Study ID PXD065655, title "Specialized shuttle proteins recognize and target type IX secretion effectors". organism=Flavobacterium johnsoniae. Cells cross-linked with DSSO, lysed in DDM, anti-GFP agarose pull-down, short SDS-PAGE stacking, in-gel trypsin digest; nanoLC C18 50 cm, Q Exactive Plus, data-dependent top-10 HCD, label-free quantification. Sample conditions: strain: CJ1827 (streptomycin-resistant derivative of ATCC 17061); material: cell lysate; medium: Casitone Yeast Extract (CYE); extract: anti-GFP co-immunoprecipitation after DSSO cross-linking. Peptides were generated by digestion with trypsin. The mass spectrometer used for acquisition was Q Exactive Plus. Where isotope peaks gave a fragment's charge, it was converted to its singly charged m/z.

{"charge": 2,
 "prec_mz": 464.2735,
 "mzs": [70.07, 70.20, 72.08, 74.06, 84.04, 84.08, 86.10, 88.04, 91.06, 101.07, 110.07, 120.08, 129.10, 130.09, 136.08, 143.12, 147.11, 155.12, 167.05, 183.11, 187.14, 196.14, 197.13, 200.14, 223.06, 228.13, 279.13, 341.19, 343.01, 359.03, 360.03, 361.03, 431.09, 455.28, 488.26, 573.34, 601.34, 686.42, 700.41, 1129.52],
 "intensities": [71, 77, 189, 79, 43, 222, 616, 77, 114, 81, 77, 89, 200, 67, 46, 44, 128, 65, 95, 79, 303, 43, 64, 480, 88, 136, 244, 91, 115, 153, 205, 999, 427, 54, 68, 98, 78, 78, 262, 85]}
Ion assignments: 147.11 is y1, 341.19 is y3, 488.26 is y4, 601.34 is y5, 700.41 is y6, 228.13 is b2, 129.10 is y1-H2O, 130.09 is y1-NH3, 200.14 is a2, 72.08 is immonium V, 84.08 is immonium K-NH3, 86.10 is immonium L/I, 110.07 is immonium H, 120.08 is immonium F
Proposed sequence: NIVLFHGK
Confidence: confident
Explained intensity: 41%
Bonds covered: 5 of 7
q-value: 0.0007
Species: Flavobacterium johnsoniae
Stretches of unproven order: N1-I2, H6-G7